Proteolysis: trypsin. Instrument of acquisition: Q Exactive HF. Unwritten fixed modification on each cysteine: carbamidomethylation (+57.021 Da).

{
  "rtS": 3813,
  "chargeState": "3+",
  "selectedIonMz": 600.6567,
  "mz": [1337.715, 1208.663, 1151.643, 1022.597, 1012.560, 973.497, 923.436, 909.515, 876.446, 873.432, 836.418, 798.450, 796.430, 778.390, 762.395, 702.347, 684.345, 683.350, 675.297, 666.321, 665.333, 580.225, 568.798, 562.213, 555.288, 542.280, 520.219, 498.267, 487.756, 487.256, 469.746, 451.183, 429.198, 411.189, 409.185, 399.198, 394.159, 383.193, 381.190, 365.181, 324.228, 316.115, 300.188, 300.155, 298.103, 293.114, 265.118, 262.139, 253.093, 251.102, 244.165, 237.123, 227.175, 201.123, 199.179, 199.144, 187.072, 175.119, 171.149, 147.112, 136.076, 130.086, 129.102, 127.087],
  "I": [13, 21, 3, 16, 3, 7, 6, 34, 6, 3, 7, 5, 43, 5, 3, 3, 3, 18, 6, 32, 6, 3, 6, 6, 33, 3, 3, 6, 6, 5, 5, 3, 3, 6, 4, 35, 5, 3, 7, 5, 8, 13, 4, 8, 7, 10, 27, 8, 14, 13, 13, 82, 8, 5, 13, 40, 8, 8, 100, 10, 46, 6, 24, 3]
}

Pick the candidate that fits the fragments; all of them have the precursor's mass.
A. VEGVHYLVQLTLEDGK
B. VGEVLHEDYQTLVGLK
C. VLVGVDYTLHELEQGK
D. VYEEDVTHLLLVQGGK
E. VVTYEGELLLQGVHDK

E
Matches among the b and y ions: 1 for A, 1 for B, 1 for C, 1 for D and 14 for E.

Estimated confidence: 99%
Annotation: y1-18 at 129.102; y1-17 at 130.086; Y immonium at 136.076; y1 at 147.112; a2 at 171.149; int. EG at 187.072; b2 at 199.144; int. LL-28 at 199.179; int. VT at 201.123; int. LL at 227.175; int. TY-28 at 237.123; int. HD at 253.093; y2 at 262.139; int. TY at 265.118; int. YE at 293.114; int. EGE-18 at 298.103; int. GEL at 300.155; b3 at 300.188; int. EGE at 316.115; y3-18 at 381.190; int. TYE at 394.159; y3 at 399.198; int. GVHD at 409.185; int. EGEL at 429.198; int. TYEG at 451.183; y4 at 498.267; y5 at 555.288; y6-18 at 665.333; y6-17 at 666.321; y6 at 683.350; y7 at 796.430; b8-18 at 873.432; y8 at 909.515; y9 at 1022.597; y10 at 1151.643; y11 at 1208.663; y12 at 1337.715